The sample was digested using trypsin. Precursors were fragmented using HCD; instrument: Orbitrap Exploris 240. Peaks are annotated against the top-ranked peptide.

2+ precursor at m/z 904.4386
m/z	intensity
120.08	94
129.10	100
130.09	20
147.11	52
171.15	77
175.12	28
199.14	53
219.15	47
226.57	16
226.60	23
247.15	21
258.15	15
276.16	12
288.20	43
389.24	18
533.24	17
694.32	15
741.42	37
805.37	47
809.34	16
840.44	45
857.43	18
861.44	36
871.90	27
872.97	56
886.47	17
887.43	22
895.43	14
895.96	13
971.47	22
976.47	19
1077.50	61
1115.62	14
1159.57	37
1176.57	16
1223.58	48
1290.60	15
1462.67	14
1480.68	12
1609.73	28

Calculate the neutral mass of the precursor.
1806.863 Da. Working: subtract the proton mass 1.00728 from the m/z, then multiply by 2.

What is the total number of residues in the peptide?
Its length is 17 residues.

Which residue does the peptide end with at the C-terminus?
Lysine (K)

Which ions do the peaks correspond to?
147.11 is y1 +K, 276.16 is y2 +E, 389.24 is y3 +L, 861.44 is y8, 976.47 is y9 +D, 1077.50 is y10 +T, 1176.57 is y11 +V, 1290.60 is y12 +N, 1462.67 is y14 +GD, 1609.73 is y15 +F, 805.37 is y15^2, 199.14 is b2 +VV, 129.10 is y1-18, 130.09 is y1-17, 258.15 is y2-18, 694.32 is y13-18^2, 171.15 is a2, 895.43 is precursor-18^2, 219.15 is internal VF-28, 247.15 is internal VF, 120.08 is F immonium

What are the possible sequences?
VVFGDNVTDGGKDDLEK
Assignment confidence: near certain

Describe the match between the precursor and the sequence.
The calculated m/z comes out at 904.4391, for an error of -0.5 ppm.

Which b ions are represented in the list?
b2.